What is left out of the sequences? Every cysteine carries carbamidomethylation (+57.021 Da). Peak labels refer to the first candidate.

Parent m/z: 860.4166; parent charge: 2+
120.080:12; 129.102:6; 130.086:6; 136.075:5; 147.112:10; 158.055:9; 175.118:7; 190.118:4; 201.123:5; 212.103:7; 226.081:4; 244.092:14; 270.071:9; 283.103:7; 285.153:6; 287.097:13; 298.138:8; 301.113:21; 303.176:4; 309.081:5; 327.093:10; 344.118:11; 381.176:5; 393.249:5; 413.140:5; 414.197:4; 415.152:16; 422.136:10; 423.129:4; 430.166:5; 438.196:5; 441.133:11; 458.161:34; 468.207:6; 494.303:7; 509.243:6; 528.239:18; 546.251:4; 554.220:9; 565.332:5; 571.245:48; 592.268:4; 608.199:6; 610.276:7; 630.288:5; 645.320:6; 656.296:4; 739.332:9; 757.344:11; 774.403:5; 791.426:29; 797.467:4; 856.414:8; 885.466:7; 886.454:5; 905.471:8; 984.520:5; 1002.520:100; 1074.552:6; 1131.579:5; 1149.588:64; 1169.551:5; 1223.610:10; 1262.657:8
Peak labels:
147.112,y1
393.249,y3
565.332,y5
791.426,y7
905.471,y8
1002.520,y9
1149.588,y10
158.055,b1
287.097,b2
344.118,b3
458.161,b4
571.245,b5
129.102,y1-H2O
130.086,y1-NH3
774.403,y7-NH3
984.520,y9-H2O
1131.579,y10-H2O
270.071,b2-NH3
327.093,b3-NH3
441.133,b4-NH3
554.220,b5-NH3
430.166,a4
212.103,int. PN
283.103,int. EGN-H2O
285.153,int. GNI
298.138,int. PEA
301.113,int. EGN
414.197,int. EGNI
438.196,int. PNPE
546.251,int. PEATF
645.320,int. PEATFV
120.080,imm F
Ranking:
- [Carbamyl]-NEGNIFPNPEATFVK (confidence 99%)
Modified residues: carbamylation on the N-terminus
Chemical formula: C77H114N20O25
Precursor error: -4.5 ppm
Backbone bonds with an ion: 11 of 14
Protein: FACT complex subunit SPT16 (SUPT16H, Q9Y5B9)
Protein positions: 582-596
Precursor neutral mass: 1718.819 Da
Order taken from the database: P9-E10, A11-T12, F13-V14

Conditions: organism=Homo sapiens. Sample details: run type: fraction series; strain: HEK293; material: cells; dose: 1 mg peptide; fraction: 01. The proteins had been digested by trypsin. Fragment ions were generated by HCD.